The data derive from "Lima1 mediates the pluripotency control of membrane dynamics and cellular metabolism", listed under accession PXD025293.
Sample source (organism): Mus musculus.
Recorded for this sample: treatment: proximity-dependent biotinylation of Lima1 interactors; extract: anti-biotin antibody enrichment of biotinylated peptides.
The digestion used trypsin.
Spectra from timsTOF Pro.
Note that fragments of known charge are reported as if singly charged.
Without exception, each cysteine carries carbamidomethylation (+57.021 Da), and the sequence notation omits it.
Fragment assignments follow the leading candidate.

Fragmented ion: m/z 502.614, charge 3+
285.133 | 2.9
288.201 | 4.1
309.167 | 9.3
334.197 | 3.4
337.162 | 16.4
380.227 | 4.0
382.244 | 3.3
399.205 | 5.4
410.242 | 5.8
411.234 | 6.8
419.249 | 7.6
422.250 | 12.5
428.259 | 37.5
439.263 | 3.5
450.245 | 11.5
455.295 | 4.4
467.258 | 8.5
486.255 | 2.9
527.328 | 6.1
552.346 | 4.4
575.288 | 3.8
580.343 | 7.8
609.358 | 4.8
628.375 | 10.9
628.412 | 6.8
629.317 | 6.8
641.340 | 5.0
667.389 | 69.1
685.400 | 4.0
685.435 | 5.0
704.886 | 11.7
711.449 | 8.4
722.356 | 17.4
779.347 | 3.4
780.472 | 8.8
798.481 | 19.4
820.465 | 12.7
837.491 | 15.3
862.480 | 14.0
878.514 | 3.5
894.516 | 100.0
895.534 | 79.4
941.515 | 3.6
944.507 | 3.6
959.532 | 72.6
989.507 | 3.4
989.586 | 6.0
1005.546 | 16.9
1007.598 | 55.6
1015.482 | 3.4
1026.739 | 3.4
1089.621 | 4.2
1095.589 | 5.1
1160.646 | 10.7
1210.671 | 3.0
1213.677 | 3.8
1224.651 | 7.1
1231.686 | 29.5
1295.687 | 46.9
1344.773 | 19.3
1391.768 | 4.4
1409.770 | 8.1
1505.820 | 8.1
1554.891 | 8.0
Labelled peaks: y2 +LR 288.201; y5 +NLL 628.412; y7 +SM(+15.99) 862.480; y8 +P 959.532; y11 +AGH 1224.651; y12 +A 1295.687; y13^2 +I 704.886; b5 410.242; y6-CH4SO 711.449; y7-CH4SO 798.481; y8-CH4SO 895.534; y8-H2O 941.515; y10-CH4SO 1089.621; y11-CH4SO 1160.646; y12-CH4SO 1231.686; y13-CH4SO 1344.773; a5 382.244; precursor 1505.820
Likeliest peptide: PIAAGHPSM(+15.99)NLLLR, probability 99%
Formula: C66H112N20O18S; Matched intensity: 39%; Cleavages seen: 8 of 13; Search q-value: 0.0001; Termini: one end was not made by the enzyme; Residues the ladder does not order: A4-G5, S8-M9, N10-L12, L13-R14